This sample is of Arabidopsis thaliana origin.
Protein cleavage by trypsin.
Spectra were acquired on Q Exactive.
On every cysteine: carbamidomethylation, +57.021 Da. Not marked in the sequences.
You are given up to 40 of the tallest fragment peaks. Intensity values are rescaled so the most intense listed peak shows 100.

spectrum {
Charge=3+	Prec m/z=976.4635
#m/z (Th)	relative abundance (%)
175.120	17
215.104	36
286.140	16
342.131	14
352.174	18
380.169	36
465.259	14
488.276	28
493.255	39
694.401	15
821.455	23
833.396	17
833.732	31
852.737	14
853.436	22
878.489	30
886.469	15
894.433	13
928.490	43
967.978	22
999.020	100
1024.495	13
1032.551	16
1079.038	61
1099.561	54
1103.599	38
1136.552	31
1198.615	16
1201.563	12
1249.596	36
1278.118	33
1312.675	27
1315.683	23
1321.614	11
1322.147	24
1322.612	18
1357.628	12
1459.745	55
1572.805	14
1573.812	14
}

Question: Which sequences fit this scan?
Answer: VDASGPEDCPEEGRLPDAGPPSPATHLR
Certainty: almost certain, 99%
Could also be: -

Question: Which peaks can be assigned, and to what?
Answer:
m/z 175.120: y1
m/z 694.401: y6
m/z 878.489: y8
m/z 488.276: y9^2
m/z 1032.551: y10
m/z 1103.599: y11
m/z 1315.683: y13
m/z 821.455: y16^2
m/z 999.020: y19^2
m/z 1079.038: y20^2
m/z 1136.552: y21^2
m/z 1249.596: y23^2
m/z 1278.118: y24^2
m/z 1321.614: y25^2
m/z 215.104: b2
m/z 286.140: b3
m/z 342.131: int PED

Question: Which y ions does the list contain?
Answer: y1, y6, y8, y9, y10, y11, y13, y16, y19, y20, y21, y23, y24 and y25.

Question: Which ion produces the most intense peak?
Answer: The ion y19^2 gives the peak at m/z 999.020; it corresponds to the last 19 residues (PEEGRLPDAGPPSPATHLR), charge 2+.

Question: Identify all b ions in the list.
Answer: b2 and b3.

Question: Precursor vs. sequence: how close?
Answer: The calculated value is m/z 976.4578, and the resulting error is +5.8 ppm.